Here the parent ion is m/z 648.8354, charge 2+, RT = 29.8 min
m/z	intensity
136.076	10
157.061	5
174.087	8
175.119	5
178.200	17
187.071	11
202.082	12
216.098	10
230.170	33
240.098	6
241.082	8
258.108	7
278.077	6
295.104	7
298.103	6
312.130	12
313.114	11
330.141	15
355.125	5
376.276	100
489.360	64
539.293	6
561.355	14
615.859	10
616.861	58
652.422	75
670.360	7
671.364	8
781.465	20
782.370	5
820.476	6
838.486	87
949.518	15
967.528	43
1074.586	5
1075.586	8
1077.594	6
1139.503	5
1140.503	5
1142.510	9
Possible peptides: {"NSQEGEYIK(tmt)": "99%"}
Error: +0.2 ppm; Cleavages seen: 7 of 8; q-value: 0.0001; Protein: Echinoderm microtubule-associated protein-like 4 (Eml4, Q3UMY5); Position in protein: 231-239; Organism: Mus musculus; Precursor neutral mass: 1295.656 Da
Explained peaks:
136.076	imm(Y)
174.087	a2
187.071	internal EG
202.082	b2
216.098	internal SQ
230.170	whole tag
240.098	internal QE-H2O
258.108	internal QE
312.130	b3-H2O
313.114	b3-NH3
330.141	b3
376.276	y1
489.360	y2
539.293	y7-H2O++
652.422	y3
781.465	y4
820.476	y5-H2O
838.486	y5
949.518	y6-H2O
967.528	y6

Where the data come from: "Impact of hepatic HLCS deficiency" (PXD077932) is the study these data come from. Origin (species): Mus musculus. Proteins were digested with trypsin. Instrument: Orbitrap Fusion Lumos (fragmentation by HCD).